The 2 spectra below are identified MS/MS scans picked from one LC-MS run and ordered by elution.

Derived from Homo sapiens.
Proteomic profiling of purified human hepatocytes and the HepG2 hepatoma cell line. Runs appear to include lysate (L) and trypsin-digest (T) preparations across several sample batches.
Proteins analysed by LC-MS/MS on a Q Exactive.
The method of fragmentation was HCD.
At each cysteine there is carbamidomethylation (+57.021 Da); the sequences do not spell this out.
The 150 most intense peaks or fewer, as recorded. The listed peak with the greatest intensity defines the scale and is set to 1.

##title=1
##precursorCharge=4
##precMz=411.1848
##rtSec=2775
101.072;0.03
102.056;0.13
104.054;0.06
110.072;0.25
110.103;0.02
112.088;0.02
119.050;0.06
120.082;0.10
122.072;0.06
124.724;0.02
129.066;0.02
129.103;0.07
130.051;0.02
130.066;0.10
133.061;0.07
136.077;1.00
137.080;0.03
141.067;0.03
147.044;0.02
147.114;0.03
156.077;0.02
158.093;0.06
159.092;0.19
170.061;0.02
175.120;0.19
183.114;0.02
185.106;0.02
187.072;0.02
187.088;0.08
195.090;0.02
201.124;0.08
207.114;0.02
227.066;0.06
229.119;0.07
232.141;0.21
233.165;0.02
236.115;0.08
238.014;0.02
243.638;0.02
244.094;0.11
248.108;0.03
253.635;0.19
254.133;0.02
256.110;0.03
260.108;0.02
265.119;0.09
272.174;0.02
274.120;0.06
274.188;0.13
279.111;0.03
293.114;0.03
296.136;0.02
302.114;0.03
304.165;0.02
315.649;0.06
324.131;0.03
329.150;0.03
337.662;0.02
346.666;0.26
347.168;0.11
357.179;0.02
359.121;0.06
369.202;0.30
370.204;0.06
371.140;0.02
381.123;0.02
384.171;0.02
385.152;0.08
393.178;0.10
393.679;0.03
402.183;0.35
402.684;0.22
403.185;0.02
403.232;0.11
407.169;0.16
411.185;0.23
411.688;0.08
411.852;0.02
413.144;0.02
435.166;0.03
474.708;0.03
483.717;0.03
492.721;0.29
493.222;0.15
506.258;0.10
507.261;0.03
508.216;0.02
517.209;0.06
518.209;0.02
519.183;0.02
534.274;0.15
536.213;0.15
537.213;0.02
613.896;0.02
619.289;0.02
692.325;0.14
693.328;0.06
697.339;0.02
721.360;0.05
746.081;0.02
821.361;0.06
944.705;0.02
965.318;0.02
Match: IDQN(deam)WYEGEHHGR
ID confidence: strong, 90%
Other contenders: IDQ(deam)NWYEGEHHGR - very weak, 10%
Positional isomers that this scan does not fully resolve.
Modified residues: deamidation on N4
Fragment matches (top candidate): 101.072 imm. Q, 102.056 imm. E, 110.072 imm. H, 112.088 imm. R-NH3, 136.077 imm. Y, 137.080 imm. Y isotope, 158.093 y1-NH3, 159.092 imm. W, 175.120 y1, 185.106 y3++, 187.072 int(EG), 195.090 int(HG), 201.124 a2, 229.119 b2, 232.141 y2, 244.094 int(DQ), 253.635 y4++, 254.133 y4++ isotope, 265.119 int(YE-CO), 274.120 int(N(deam)W-CO), 293.114 int(YE), 302.114 int(N(deam)W), 324.131 int(GEH), 337.662 y6-H2O++, 346.666 y6++, 347.168 y6++ isotope, 357.179 b3, 359.121 int(DQN(deam)), 369.202 y3, 370.204 y3 isotope, 402.183 y7-H2O++, 402.684 y7-H2O++ isotope, 403.185 y7-H2O++ 2nd isotope, 411.185 precursor++++, 483.717 y8-H2O++, 492.721 y8++, 493.222 y8++ isotope, 506.258 y4, 507.261 y4 isotope, 536.213 int(WYEG), 537.213 int(WYEG) isotope, 692.325 y6, 693.328 y6 isotope, 821.361 b6

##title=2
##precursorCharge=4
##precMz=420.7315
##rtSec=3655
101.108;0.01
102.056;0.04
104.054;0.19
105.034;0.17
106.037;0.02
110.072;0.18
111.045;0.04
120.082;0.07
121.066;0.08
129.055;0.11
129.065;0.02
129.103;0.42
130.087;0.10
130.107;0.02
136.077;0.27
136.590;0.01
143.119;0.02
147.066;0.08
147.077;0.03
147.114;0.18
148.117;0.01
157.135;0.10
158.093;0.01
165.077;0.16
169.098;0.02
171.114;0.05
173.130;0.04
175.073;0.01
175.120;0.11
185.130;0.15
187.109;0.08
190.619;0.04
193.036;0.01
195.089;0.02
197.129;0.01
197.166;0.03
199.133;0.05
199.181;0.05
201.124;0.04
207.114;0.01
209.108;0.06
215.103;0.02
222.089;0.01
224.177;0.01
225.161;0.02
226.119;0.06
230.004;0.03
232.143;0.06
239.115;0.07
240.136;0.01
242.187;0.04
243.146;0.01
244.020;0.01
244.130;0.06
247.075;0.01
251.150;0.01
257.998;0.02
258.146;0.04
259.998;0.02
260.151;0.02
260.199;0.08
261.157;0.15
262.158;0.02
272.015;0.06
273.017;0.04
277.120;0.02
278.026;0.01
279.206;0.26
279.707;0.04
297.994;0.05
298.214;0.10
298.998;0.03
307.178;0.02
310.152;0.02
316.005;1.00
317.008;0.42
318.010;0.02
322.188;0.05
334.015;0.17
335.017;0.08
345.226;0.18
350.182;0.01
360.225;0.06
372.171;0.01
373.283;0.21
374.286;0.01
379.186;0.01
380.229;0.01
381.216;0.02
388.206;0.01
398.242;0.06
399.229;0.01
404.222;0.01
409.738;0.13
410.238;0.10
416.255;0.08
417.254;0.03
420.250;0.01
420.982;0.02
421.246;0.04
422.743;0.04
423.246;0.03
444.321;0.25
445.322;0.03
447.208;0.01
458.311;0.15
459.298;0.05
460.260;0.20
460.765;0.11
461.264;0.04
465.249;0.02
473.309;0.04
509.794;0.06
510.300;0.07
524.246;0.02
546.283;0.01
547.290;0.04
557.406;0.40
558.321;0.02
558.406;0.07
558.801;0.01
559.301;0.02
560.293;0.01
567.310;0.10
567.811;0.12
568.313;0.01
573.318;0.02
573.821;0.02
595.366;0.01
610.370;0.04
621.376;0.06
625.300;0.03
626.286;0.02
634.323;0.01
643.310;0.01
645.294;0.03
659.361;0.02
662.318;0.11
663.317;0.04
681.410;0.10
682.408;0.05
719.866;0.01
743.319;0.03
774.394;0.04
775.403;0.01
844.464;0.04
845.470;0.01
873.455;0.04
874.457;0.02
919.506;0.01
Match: KLSSMDVTHAHLVNK
ID confidence: very strong, 99%
Modified residues: none; Protein's organism: Homo sapiens
Fragment matches: 101.108 a1, 104.054 imm. M, 110.072 imm. H, 129.103 y1-H2O, 130.087 y1-NH3, 130.107 y1-H2O isotope, 147.114 y1, 148.117 y1 isotope, 224.177 b2-H2O, 225.161 b2-NH3, 242.187 b2, 243.146 y2-H2O, 244.130 y2-NH3, 261.157 y2, 262.158 y2 isotope, 307.178 y8+++, 310.152 int(THA), 322.188 int(AHL), 360.225 y3, 398.242 b4-H2O, 399.229 b4-NH3, 409.738 y7++, 410.238 y7++ isotope, 416.255 b4, 417.254 b4 isotope, 447.208 int(THAH), 460.260 y8++, 460.765 y8++ isotope, 461.264 y8++ 2nd isotope, 473.309 y4, 509.794 y9++, 510.300 y9++ isotope, 547.290 b5, 558.801 y10-NH3++, 559.301 y10-NH3++ isotope, 567.310 y10++, 567.811 y10++ isotope, 568.313 y10++ 2nd isotope, 610.370 y5, 634.323 a6, 645.294 b6-NH3, 662.318 b6, 663.317 b6 isotope, 681.410 y6, 682.408 y6 isotope, 719.866 y13++, 919.506 y8